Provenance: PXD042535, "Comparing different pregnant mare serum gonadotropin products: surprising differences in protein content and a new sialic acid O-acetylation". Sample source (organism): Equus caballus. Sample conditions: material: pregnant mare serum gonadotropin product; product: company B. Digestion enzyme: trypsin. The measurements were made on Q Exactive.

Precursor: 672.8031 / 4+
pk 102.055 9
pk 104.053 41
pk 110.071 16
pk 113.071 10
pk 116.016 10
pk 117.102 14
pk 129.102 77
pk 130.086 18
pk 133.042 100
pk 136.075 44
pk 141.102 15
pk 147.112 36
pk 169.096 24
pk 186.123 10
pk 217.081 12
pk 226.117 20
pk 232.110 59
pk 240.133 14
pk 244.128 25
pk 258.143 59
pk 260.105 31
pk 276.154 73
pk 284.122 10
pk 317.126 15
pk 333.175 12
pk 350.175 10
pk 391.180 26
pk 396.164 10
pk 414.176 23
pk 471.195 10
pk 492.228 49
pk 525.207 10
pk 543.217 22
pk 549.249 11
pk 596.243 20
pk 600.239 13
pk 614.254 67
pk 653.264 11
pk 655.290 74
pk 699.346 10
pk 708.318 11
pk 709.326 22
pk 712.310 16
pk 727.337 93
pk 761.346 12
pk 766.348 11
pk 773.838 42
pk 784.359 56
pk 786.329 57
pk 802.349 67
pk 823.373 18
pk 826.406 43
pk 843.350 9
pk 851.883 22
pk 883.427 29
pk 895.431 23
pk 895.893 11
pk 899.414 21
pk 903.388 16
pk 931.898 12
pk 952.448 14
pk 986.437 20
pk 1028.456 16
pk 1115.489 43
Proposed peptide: EFHEAIVC[Carbamidomethyl]VGMDK[Carbamidomethyl]SEIMYTDEK
P(correct): 0.45
Not ruled out: EFHEAIVC[Carbamidomethyl]VGMD[Carbamidomethyl]KSEIMYTDEK (0.20); EFHEAIVC[Carbamidomethyl]VGM[Carbamidomethyl]DKSEIMYTDEK (0.05)
Peak labels for the leading candidate: 133.042 is C(cam) immonium, 727.337 is b6, 129.102 is y1-H2O, 655.290 is y5, 276.154 is y2, 802.349 is y13^2+, 614.254 is b5, 232.110 is int VC[Carbamidomethyl]-CO, 258.143 is y2-H2O, 786.329 is y6, 492.228 is y4, 136.075 is Y immonium, 826.406 is b7, 1115.489 is y9, 773.838 is y12^2+, 104.053 is M immonium, 147.112 is y1, 260.105 is int VC[Carbamidomethyl], 391.180 is y3, 414.176 is b3, 709.326 is b6-H2O, 543.217 is b4, 851.883 is y14^2+, 899.414 is y7, 986.437 is b8, 596.243 is b5-H2O, 130.086 is y1-NH3, 1028.456 is y8, 110.071 is H immonium, 317.126 is int C[Carbamidomethyl]VG, 931.898 is y15^2+, 217.081 is int SE, 708.318 is y11^2+, 525.207 is b4-H2O, 699.346 is a6, 396.164 is b3-H2O, 102.055 is a1